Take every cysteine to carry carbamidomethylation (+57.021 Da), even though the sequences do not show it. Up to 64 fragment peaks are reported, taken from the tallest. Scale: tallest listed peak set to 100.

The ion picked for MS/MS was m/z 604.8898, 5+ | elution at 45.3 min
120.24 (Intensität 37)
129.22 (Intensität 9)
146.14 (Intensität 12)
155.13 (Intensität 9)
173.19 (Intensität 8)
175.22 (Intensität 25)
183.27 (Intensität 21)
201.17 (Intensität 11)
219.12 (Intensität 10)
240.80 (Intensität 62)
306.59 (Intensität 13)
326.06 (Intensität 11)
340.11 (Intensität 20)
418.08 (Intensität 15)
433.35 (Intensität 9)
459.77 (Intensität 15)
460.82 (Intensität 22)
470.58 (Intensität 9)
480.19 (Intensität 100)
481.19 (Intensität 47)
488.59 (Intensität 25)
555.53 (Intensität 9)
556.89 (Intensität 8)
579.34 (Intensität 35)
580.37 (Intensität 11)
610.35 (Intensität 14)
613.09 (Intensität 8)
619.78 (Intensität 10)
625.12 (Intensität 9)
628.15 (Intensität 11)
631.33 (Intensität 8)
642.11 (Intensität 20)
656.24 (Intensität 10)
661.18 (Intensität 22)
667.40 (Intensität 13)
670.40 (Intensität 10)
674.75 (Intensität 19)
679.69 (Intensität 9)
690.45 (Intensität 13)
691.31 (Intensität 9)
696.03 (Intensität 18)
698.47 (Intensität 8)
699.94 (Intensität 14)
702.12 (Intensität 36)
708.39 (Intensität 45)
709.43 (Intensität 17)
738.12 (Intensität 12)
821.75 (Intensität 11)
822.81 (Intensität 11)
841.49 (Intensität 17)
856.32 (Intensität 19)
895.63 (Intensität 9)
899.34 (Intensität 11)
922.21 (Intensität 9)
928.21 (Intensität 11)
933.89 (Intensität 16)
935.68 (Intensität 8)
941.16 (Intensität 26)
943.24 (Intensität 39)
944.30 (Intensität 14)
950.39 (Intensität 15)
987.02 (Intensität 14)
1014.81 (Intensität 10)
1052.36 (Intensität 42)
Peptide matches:
#1 MSPHENPSVETRTESDTFGPIEVPAHR, 0.99
Modified residues: none
Formula: C128H198N38O45S
Calculated monoisotopic mass: 3019.4094 Da
Mass error: +1.1 ppm
Intensity explained: 41%
Bond coverage: 8 of 26
Source protein: Fumarate hydratase class II (fumC, A0AAX3W8Y6)
Taxon: Methylorubrum extorquens
Neutral mass: 3019.413 Da
Peak annotations:
ion	m/z
y_4	480.19
y_4++	240.80
y_6	708.39
b_19++	1052.36
Imm-F	120.24
b_19+++	702.12
y_5	579.34
y_1	175.22
y_6 iso1	709.43
b_17++	950.39
y_8++	459.77
y_6-H2O	690.45
b_16++	899.34
y_5 iso1	580.37
b_2	219.12

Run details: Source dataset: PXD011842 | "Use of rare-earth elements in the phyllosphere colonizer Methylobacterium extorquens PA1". The origin of the sample is Methylorubrum extorquens PA1. Digestion was done with trypsin. Data were collected with HCD fragmentation on Orbitrap Fusion. Fragments were measured at unit resolution, so match them within 0.5 m/z.